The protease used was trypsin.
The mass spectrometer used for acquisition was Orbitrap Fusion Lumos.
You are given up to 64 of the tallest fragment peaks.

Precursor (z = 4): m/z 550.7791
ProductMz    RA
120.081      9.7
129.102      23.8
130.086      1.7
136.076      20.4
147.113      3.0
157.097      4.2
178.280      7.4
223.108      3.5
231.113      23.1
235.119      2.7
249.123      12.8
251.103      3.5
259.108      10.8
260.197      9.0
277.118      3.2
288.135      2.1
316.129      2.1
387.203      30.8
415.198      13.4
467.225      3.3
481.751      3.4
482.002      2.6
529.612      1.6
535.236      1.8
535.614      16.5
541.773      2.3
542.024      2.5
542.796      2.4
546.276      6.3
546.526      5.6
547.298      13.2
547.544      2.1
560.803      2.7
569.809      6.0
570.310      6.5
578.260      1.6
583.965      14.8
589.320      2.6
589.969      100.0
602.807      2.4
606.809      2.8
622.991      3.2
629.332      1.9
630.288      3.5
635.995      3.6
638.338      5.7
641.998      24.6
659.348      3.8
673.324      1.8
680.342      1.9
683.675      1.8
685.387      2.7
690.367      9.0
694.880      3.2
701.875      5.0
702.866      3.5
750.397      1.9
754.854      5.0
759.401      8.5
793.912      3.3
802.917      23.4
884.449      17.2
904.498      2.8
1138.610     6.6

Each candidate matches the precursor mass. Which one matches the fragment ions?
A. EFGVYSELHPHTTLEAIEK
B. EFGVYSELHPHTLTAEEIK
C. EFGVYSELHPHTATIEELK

The peptide is EFGVYSELHPHTLTAEEIK (B). The number of matched b and y ions is 15 for A, 17 for B and 15 for C.

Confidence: very high
Peaks accounted for: 120.081 (immonium F), 129.102 (y1-H2O), 130.086 (y1-NH3), 136.076 (immonium Y), 147.113 (y1), 157.097 (int(GV)), 223.108 (int(YS-CO)), 235.119 (int(HP)), 249.123 (a2), 251.103 (int(YS)), 259.108 (b2-H2O), 260.197 (y2), 277.118 (b2), 316.129 (b3-H2O), 415.198 (b4-H2O), 467.225 (int(SELH)), 481.751 (y17++++), 482.002 (y17++++ isotope), 535.614 (y14+++), 546.276 (precursor-H2O++++), 546.526 (precursor-NH3++++), 560.803 (y10-H2O++), 569.809 (y10++), 570.310 (y10++ isotope), 578.260 (b5-H2O), 589.320 (y5), 589.969 (y15+++), 622.991 (y16+++), 629.332 (y11-H2O++), 638.338 (y11++), 641.998 (y17+++), 690.367 (y6), 694.880 (y12++), 750.397 (y13-H2O++), 759.401 (y13++), 793.912 (y14-H2O++), 802.917 (y14++), 884.449 (y15++), 904.498 (y8), 1138.610 (y10)